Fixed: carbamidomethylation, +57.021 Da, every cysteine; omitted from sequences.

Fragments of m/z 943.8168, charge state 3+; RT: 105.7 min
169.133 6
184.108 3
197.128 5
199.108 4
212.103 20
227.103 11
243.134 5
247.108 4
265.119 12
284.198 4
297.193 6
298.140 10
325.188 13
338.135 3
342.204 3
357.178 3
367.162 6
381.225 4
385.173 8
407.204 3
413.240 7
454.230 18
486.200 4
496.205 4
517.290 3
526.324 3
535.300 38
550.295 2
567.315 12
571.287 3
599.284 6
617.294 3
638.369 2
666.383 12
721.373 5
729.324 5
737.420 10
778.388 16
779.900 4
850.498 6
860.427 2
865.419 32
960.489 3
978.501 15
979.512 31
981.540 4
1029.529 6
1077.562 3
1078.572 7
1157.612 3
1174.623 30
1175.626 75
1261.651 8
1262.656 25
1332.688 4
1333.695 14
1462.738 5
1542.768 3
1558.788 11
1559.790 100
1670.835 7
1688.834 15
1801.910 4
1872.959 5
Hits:
1. EYPNIEIVAIEPEASPVLSGGEPGPHK (99%)
Mods: none
Formula: C127H197N31O42
Precursor error: +1.9 ppm
Backbone bonds with an ion: 13 of 26
Protein match: Cysteine synthase (cysK, P63870)
Protein positions: 195-221
Measured neutral mass: 2828.429 Da
Residues whose order the peaks leave open: E1-I5, E6-A9, I10-E11, P12-E13, G21-E22, P23-G24, P25-K27
Annotation: a2 265.12, internal IVA 284.20, internal PEA 298.14, internal PNI 325.19, internal EIV 342.20, internal NIE 357.18, y3 381.23, internal PEAS 385.17, internal EIVA 413.24, internal PNIE 454.23, b4-H2O 486.20, y5 535.30, internal PNIEI 567.32, b5-H2O 599.28, b5 617.29, internal PNIEIV 666.38, y7 721.37, y8 778.39, y16^2 779.90, y9 865.42, y10-H2O 960.49, y10 978.50, b9 1029.53, y11 1077.56, y12 1174.62, y13 1261.65, y14 1332.69, y16 1558.79

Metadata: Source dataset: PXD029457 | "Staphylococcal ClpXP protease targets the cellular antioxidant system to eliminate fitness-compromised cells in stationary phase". The sample derives from Staphylococcus aureus. Cleaved with trypsin. MS/MS acquired on Orbitrap Fusion Lumos.